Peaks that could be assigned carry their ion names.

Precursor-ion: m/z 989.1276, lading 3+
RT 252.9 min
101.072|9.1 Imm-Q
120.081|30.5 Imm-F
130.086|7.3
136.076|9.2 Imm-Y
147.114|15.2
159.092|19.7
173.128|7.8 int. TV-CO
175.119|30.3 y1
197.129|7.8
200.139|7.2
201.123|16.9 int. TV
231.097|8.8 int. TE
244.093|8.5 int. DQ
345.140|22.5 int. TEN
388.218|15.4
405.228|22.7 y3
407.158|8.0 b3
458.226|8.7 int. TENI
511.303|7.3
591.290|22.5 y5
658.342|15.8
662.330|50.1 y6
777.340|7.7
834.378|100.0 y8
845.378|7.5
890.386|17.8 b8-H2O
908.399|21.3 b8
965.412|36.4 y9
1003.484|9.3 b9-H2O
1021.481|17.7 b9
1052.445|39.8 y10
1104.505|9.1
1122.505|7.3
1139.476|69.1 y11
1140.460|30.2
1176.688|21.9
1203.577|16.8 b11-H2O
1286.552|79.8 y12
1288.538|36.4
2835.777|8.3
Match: YDQATDTILTVTENIFSSMGDAGEMVR as its M+1 isotope
Estimated confidence: strong, 90%
Modifications: none | Elemental formula: C125H198N32O47S2 | Monoisotopic mass: 2963.3529 Da | Source protein: Talin-1 (TLN1, Q9Y490) | Position in protein: 798-824 | Species: Homo sapiens | Precursor neutral mass: 2964.361 Da (M+1 peak)

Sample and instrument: The specimen is from Homo sapiens. Conditions of this sample: material: cell line; strain: A2780. The proteins had been digested by trypsin. Method used for fragmentation: HCD.